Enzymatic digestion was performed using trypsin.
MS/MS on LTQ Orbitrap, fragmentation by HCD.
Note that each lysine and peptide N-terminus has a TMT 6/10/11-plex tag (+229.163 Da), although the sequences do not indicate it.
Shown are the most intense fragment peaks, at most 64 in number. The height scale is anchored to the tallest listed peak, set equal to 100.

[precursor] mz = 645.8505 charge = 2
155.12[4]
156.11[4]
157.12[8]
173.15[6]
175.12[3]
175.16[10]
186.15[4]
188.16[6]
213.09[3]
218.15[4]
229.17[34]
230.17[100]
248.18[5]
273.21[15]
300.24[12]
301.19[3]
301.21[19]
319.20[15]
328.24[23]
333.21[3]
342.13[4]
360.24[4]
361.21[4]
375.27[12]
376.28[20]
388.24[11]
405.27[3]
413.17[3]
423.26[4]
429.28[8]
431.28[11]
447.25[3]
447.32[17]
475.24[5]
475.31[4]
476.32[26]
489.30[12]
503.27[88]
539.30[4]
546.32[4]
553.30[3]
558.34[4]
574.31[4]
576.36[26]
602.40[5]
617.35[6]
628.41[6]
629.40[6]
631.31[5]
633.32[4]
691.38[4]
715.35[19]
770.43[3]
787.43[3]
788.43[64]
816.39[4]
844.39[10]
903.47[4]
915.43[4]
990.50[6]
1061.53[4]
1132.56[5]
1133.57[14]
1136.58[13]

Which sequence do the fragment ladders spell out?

For the precursor at m/z 645.8505 in charge state 2+, the neutral mass is 1289.686 Da.

y fragments, read from the C-terminus, starting with one water and one proton (19.018):
y1 376.28: +357.26 = K(+229.16)
y2 447.32: +71.04 = A
y3 576.36: +129.04 = E
y4 691.38: +115.02 = D
y5 788.43: +97.05 = P
y6 903.47: +115.04 = D
y7 990.50: +87.03 = S
From the final y ion to the full peptide (MH+): 300.19 = A with the terminal +229.16

Here is the b series, read from the N-terminus and starting from a proton (1.007):
b1 301.21: +300.20 = A with the terminal +229.16
b2 388.24: +87.03 = S
b3 503.27: +115.03 = D
b5 715.35: +212.08 = a mass that would fit D + P
b6 844.39: +129.04 = E
b7 915.43: +71.04 = A
Delta (MH+ - H2O - last b): 357.25 = K(+229.16)

The assignment is ASDPDEAK, and calculation gives its mass as 1289.687 Da.

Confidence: high
Matched peaks:
* 230.17 = intact tag
* 503.27 = b3
* 788.43 = y5
* 576.36 = y3
* 376.28 = y1
* 301.21 = b1
* 715.35 = b5
* 447.32 = y2
* 273.21 = a1
* 388.24 = b2
* 844.39 = b6
* 990.50 = y7
* 558.34 = y3-H2O
* 360.24 = a2
* 691.38 = y4
* 816.39 = a6
* 342.13 = int(PDE)
* 915.43 = b7
* 903.47 = y6
* 213.09 = int(DP)
* 770.43 = y5-H2O
* 413.17 = int(PDEA)